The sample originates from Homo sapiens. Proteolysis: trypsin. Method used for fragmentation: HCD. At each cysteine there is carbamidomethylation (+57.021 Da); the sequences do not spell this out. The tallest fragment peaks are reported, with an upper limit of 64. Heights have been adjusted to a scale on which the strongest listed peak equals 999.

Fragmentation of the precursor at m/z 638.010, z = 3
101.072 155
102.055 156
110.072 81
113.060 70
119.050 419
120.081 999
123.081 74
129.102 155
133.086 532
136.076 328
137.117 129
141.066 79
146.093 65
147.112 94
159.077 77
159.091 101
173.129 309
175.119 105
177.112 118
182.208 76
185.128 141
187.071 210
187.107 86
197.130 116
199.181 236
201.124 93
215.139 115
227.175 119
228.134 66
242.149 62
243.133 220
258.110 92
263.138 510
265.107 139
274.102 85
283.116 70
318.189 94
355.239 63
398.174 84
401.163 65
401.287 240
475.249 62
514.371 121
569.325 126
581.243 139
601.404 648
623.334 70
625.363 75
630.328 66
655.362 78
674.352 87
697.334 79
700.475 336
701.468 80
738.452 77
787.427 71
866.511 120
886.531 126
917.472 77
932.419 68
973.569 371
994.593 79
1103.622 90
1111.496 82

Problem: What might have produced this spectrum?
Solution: ADSFYIIESGEVSILIR, very high, 99%

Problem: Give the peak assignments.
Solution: 102.055 E immonium, 120.081 F immonium, 136.076 Y immonium, 159.077 a2, 175.119 y1, 187.071 b2, 274.102 b3, 401.287 y3, 514.371 y4, 601.404 y5, 700.475 y6, 886.531 y8, 973.569 y9

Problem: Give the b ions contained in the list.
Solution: b2 and b3.

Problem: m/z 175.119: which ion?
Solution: m/z 175.119 is due to y1, that is, the last residue (R), charge 1+.

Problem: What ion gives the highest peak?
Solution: The ion observed at m/z 120.081 is F immonium. It represents the immonium ion of phenylalanine.